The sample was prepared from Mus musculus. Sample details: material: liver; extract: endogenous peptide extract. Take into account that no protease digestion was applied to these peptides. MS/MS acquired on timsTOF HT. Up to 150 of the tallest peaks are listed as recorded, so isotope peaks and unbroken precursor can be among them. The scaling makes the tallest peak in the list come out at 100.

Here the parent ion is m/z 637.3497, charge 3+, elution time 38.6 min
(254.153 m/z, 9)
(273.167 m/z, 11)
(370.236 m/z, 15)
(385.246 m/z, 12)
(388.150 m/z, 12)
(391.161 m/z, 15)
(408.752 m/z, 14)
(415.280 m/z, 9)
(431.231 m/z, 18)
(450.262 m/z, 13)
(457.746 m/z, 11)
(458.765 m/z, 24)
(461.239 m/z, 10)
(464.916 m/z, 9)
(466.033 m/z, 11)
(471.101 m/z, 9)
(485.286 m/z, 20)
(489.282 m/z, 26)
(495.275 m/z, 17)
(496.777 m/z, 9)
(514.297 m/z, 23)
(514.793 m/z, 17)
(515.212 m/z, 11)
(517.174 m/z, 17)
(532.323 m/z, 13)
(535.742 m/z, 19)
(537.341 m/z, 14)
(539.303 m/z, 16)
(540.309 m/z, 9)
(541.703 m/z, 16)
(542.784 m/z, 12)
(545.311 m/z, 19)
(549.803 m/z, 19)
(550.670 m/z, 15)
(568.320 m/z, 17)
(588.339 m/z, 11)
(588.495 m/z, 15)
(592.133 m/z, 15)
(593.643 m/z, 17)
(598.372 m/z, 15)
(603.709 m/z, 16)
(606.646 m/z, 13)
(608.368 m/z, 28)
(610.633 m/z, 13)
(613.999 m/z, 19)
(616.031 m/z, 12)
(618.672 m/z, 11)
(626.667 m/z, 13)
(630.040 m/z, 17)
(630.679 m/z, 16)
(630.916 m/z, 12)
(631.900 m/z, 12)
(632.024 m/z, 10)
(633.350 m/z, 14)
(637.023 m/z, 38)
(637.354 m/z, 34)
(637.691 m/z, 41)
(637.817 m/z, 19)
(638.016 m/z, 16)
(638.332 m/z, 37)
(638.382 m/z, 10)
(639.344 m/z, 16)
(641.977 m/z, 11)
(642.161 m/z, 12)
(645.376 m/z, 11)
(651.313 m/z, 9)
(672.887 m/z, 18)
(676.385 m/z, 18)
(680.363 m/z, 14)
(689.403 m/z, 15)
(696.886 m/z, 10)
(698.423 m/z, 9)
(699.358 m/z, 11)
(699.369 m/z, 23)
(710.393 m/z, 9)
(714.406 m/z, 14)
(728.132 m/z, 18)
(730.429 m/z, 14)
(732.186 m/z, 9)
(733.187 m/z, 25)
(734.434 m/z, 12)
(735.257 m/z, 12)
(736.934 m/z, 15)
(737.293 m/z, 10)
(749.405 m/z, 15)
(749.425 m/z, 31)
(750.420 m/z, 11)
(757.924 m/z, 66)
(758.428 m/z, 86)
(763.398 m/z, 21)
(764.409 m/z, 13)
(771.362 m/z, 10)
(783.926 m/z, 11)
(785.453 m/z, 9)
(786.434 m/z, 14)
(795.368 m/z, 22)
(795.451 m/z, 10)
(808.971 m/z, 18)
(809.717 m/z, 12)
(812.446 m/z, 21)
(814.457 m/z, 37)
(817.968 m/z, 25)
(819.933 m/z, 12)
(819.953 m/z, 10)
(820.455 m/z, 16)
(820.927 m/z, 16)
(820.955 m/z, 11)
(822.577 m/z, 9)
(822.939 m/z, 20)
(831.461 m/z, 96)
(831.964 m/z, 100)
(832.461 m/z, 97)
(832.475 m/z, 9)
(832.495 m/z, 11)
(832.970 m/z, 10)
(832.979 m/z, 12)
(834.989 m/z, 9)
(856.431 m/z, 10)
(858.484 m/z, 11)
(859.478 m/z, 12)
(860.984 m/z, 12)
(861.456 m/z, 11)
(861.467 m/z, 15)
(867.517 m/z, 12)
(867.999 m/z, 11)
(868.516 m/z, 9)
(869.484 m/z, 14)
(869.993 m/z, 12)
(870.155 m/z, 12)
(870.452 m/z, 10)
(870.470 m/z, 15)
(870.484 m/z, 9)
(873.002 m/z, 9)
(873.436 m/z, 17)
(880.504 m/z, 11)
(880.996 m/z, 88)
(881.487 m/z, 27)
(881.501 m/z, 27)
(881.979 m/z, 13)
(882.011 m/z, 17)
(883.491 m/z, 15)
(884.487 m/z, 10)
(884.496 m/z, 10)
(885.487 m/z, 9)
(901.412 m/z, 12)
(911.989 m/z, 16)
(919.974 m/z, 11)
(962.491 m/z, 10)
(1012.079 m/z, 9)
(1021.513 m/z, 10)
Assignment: ATVLKQGSNQAIRFFVM (99%)
Mods: none; Explained intensity: 34%; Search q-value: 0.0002; From protein: Tricarboxylate transport protein, mitochondrial (Slc25a1, Q8JZU2); Species: Mus musculus; Order not shown by the fragments: A1-T2, Q6-G7, N9-Q10, R13-F14
Fragment ions: y5+ = 699.369 | y6+ = 812.446 | y7+ = 883.491 | y12++ = 699.358 | y13++ = 763.398 | y14++ = 819.933 | y15++ = 869.484 | b4+ = 385.246 | b7+ = 698.423 | b8+ = 785.453 | b11++ = 549.803 | b14++ = 757.924 | b15++ = 831.461 | b16++ = 880.996 | b3-H2O+ = 254.153 | b14-NH3++ = 749.405 | b15-NH3++ = 822.939 | prec+++ = 637.354 | prec+++ iso1 = 637.691 | b14++ iso1 = 758.428 | b15++ iso1 = 831.964 | b15++ iso2 = 832.461 | b15++ iso3 = 832.970 | y15++ iso1 = 869.993 | b16++ iso1 = 881.501 | b16++ iso2 = 882.011 | y7+ iso1 = 884.487 | y7+ iso1 = 884.496 | y7+ iso2 = 885.487